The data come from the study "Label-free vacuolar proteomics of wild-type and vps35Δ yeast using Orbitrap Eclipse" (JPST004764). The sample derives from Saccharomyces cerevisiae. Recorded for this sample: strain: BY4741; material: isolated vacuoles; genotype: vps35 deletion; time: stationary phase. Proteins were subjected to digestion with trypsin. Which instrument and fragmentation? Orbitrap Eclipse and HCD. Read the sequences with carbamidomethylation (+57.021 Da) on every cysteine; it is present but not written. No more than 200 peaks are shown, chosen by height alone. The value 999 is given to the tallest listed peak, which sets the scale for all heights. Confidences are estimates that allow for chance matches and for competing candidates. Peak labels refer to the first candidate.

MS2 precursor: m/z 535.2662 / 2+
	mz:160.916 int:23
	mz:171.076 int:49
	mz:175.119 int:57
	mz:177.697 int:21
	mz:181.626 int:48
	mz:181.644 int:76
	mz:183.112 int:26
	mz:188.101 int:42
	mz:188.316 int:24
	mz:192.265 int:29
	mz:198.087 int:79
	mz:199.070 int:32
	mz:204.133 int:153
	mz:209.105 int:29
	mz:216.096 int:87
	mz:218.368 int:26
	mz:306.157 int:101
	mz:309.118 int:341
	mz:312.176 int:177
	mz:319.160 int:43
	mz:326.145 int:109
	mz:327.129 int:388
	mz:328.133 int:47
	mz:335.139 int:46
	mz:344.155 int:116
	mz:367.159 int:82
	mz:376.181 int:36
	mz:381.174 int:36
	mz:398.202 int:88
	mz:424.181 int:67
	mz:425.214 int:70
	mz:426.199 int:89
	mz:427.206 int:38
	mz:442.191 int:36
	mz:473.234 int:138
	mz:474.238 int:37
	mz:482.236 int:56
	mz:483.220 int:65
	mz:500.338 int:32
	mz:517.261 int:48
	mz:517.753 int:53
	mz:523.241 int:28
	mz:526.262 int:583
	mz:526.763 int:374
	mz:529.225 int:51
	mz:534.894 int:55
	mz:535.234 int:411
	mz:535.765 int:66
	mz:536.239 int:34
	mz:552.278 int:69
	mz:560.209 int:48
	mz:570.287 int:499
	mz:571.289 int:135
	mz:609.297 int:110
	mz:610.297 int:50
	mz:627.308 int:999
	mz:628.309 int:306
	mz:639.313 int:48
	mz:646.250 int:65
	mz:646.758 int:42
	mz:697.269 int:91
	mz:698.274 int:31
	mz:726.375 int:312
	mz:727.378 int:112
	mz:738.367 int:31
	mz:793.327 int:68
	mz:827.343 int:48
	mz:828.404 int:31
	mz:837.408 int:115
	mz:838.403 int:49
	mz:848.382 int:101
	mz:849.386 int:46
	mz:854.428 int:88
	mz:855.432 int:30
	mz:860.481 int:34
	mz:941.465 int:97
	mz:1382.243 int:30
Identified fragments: a2 (188.101) | b2-H2O (198.087) | b2-NH3 (199.070) | y2 (204.133) | b2 (216.096) | y3 (319.160) | b3-H2O (326.145) | b3-NH3 (327.129) | b3-NH3 isotope (328.133) | b3 (344.155) | int. PPGD (367.159) | y4 (376.181) | int. PPGDG (424.181) | b4-H2O (425.214) | b4-NH3 (426.199) | b4-NH3 isotope (427.206) | y5 (473.234) | y5 isotope (474.238) | b5-H2O (482.236) | b5-NH3 (483.220) | precursor-H2O 2+ (526.262) | precursor-H2O 2+ isotope (526.763) | y6-H2O (552.278) | y6 (570.287) | y6 isotope (571.289) | y7-H2O (609.297) | y7-H2O isotope (610.297) | y7 (627.308) | y7 isotope (628.309) | y8 (726.375) | y8 isotope (727.378) | y9-NH3 (837.408) | b9-H2O (848.382) | b9-H2O isotope (849.386) | y9 (854.428) | y9 isotope (855.432) | y10 (941.465)
Leading candidate: QSQVGPPGDGK
Confidence in the match: confident
Modified residues: none
Monoisotopic mass: 1068.5200 Da
Error: -2.0 ppm
Matched intensity: 69%
Protein match: Vacuolar arginine/histidine antiporter YPQ2 (YPQ2, Q06328)
Measured neutral mass: 1068.518 Da
Peptide ends: one end was not made by the enzyme